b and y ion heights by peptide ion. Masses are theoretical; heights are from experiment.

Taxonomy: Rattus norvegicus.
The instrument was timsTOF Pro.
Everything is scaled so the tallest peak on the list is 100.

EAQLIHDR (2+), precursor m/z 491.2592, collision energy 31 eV
290.146	19	y2
329.146	37	b3
427.205	45	y3
442.230	29	b4
540.289	22	y4
653.373	100	y5
692.373	36	b6
781.432	21	y6
852.469	19	y7

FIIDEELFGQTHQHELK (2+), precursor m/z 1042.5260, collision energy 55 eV
261.160	93	b2
489.271	60	b4
526.298	48	y4
618.313	45	b5
654.357	100	y5
747.356	62	b6
791.416	58	y6
860.440	67	b7
892.464	35	y7
1007.508	40	b8
1077.544	78	y9
1192.589	20	b10
1224.612	37	y10
1337.696	75	y11
1466.739	38	y12
1595.781	53	y13

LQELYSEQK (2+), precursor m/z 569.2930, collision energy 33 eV
242.150	58	b2
275.171	70	y2
371.193	57	b3
491.246	100	y4
654.309	52	y5
767.393	27	y6
896.436	88	y7
1024.495	69	y8

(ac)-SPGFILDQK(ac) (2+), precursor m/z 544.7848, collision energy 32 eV
432.209	63	y3
544.277	67	b5
545.293	100	y4
657.361	37	b6
658.377	93	y5
805.445	55	y6
862.467	41	y7

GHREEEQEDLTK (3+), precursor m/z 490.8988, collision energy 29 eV
361.245	16	y3
433.691	62	b7^2
476.271	46	y4
480.231	34	b4
498.212	100	b8^2
555.726	43	b9^2
605.314	44	y5
609.274	37	b5
638.804	73	y10^2
738.317	62	b6
866.375	16	b7
1110.445	42	b9
1223.529	25	b10

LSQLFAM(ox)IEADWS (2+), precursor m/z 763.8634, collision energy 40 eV
329.182	17	b3
407.156	100	y3
478.193	50	y4
607.236	36	y5
660.372	35	b6
720.320	17	y6
807.407	25	b7
920.491	14	b8
1049.534	40	b9
1120.571	59	b10

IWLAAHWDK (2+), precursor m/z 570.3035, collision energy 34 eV
300.171	66	b2
413.255	25	b3
448.219	27	y3
585.278	33	y4
656.315	46	y5
727.352	100	y6
840.436	75	y7
1026.516	19	y8

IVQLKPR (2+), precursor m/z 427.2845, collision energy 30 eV
272.172	52	y2
341.218	91	b3
400.267	45	y3
513.351	45	y4
641.409	100	y5
740.478	52	y6

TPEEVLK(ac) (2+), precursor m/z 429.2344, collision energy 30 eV
401.276	69	y3
457.193	46	b4
530.318	96	y4
659.361	100	y5
669.345	79	b6
756.414	75	y6

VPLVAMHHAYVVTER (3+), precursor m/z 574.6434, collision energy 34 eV
304.162	29	y2
310.213	14	b3
405.209	23	y3
409.281	8	b4
443.242	20	b8^2
478.760	26	b9^2
480.318	7	b5
487.756	75	y8^2
504.278	24	y4
556.286	52	y9^2
560.292	28	b10^2
603.346	51	y5
611.359	19	b6
621.806	24	y10^2
657.325	59	y11^2
706.859	100	y12^2
748.417	16	b7
763.401	56	y13^2
766.409	66	y6
811.927	20	y14^2
837.446	92	y7
956.513	10	b9
974.505	64	y8
1111.564	12	y9
1218.645	3	b11
1242.605	12	y10
1313.642	9	y11

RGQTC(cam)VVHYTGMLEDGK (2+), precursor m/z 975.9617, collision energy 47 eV
319.161	88	y3
561.288	94	y5
692.328	21	y6
702.335	100	b6
749.350	68	y7
801.404	75	b7
850.398	54	y8
938.463	43	b8
1013.461	56	y9
1101.526	32	b9
1202.573	27	b10

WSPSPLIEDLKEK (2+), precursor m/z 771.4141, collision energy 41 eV
404.250	70	y3
517.334	65	y4
632.361	59	y5
761.404	74	y6
874.488	100	y7
987.572	32	y8
1025.494	59	b9
1084.625	33	y9
1138.578	49	b10
1171.657	42	y10
1268.710	58	y11
1355.742	63	y12

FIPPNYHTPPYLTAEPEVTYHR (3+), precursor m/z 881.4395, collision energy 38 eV
451.230	96	y7^2
576.289	36	y4
658.336	47	y11^2
804.400	51	y6
869.430	54	b7
887.444	100	y15^2
901.453	81	y7
1030.495	33	y8
1094.526	47	y18^2
1101.532	60	y9
1143.053	71	y19^2
1191.579	50	y20^2

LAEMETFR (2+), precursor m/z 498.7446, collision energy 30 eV
314.171	61	b3
322.187	63	y2
423.235	57	y3
552.278	50	y4
574.254	71	b5
683.318	51	y5
812.361	40	y6
883.398	100	y7